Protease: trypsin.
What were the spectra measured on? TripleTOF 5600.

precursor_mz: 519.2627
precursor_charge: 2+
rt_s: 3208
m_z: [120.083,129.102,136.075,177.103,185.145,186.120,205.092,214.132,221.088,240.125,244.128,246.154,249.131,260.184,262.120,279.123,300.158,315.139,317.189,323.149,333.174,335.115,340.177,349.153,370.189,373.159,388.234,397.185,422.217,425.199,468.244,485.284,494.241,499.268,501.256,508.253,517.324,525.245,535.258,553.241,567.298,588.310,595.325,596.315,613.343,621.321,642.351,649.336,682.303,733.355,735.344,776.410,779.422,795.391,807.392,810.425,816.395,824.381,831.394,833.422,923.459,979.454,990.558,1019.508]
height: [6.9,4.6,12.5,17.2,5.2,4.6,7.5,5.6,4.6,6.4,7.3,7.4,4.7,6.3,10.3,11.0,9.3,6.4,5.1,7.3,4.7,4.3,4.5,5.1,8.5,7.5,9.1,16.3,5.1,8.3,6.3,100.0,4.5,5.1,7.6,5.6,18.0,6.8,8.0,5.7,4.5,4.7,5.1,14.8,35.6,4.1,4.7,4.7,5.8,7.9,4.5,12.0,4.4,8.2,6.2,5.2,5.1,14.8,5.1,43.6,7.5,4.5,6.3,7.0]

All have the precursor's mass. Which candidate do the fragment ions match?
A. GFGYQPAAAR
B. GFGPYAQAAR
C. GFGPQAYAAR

Candidate A, GFGYQPAAAR. b and y ions matched in the spectrum: 9 for A, 6 for B and 6 for C.

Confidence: secure
Marked peaks: y5 485.284, y8 833.422, y6 613.343, a2 177.103, y6-NH3 596.315, Y immonium 136.075, y7 776.410, b3 262.120, y4 388.234, y2 246.154, F immonium 120.083, a5 525.245, b5 553.241, y3 317.189, y8-NH3 816.395, int. GYQ 349.153